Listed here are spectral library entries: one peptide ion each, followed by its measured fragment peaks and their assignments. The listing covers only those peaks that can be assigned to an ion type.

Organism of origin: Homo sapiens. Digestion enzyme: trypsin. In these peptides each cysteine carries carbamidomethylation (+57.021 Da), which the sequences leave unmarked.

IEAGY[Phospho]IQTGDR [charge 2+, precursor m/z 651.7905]
243.133,12% b2+
314.171,17% b3+
347.164,16% y3+
448.216,43% y4+
501.140,13% internal EAGY[Phospho]
530.729,47% y9++
595.245,12% y10++
595.746,14% y10++ iso1
602.808,28% precursor-H3PO4++
643.285,26% precursor-NH3++
689.366,63% y6+
855.368,18% b7+
989.406,100% y8+
1060.443,83% y9+
Probability correct: 0.99

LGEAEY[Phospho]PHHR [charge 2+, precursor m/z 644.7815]
312.181,21% y2+
371.189,19% b4+
495.204,59% y7++
546.290,100% y4+
551.221,10% y8-NH3++
551.720,14% y8-NH3++ iso1
559.726,21% y8++
579.232,13% y9-H2O++
588.231,55% y9++
743.256,10% b6+
789.317,16% y5+
918.354,9% y6+
977.360,6% b8+
989.398,54% y7+
1114.448,14% b9+
1175.454,12% y9+
Probability correct: 0.99

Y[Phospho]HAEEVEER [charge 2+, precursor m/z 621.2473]
338.144,6% internal HAE
353.096,8% a2+
381.095,69% b2+
416.175,7% y3-NH3+
452.128,6% b3+
499.730,18% y8++
515.247,9% y4-NH3+
532.268,14% y4+
553.179,5% a4+
581.175,9% b4+
612.239,12% precursor-H2O++
612.738,16% precursor-NH3++
661.310,19% y5+
710.218,10% b5+
781.296,4% a6+
790.359,46% y6+
809.292,6% b6+
843.381,12% y7-H2O+
861.397,100% y7+
938.324,24% b7+
998.451,10% y8+
1067.387,7% b8+
Probability correct: 0.99